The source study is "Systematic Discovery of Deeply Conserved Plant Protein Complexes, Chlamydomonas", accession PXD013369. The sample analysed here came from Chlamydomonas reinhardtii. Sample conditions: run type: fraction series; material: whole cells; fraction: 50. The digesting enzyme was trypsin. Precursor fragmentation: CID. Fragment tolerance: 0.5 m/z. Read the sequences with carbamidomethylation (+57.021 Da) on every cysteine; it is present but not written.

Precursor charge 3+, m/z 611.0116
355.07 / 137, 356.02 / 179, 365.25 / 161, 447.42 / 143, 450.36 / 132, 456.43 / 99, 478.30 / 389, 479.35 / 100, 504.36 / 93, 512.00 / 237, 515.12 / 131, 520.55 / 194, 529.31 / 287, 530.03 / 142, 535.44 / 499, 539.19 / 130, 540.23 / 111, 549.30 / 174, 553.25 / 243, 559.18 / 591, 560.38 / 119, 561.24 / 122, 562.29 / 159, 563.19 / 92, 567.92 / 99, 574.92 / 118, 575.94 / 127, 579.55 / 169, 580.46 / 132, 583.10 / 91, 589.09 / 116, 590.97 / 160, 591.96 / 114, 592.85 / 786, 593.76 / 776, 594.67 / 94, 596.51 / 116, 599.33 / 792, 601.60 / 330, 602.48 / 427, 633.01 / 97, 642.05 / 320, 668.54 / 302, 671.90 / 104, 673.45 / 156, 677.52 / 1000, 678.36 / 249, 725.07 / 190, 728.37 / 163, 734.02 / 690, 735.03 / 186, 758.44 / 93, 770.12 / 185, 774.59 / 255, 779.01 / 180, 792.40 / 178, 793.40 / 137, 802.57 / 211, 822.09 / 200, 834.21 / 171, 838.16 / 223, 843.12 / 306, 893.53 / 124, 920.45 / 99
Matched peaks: [(673.45, "y6"), (774.59, "y7"), (642.05, "y12²⁺"), (677.52, "y13²⁺"), (734.02, "y14²⁺"), (802.57, "y15²⁺"), (535.44, "y15³⁺"), (838.16, "y16²⁺"), (559.18, "y16³⁺"), (365.25, "b4"), (478.30, "b5"), (549.30, "b6"), (792.40, "b9"), (920.45, "b10"), (529.31, "b11²⁺"), (671.90, "b14²⁺"), (728.37, "b15²⁺"), (779.01, "b16²⁺"), (843.12, "b17²⁺"), (520.55, "y9²⁺ or b11-H2O²⁺"), (479.35, "b5 M+1")]
Best candidate: GVAHIAGGEQHTLALTKK
ID confidence: 99%
Could also be: none
Modifications: none
Cleavages seen: 13 of 17
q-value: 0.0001
Measured neutral mass: 1830.013 Da
Residues the ladder does not order: G1-V2, G7-E9, L13-A14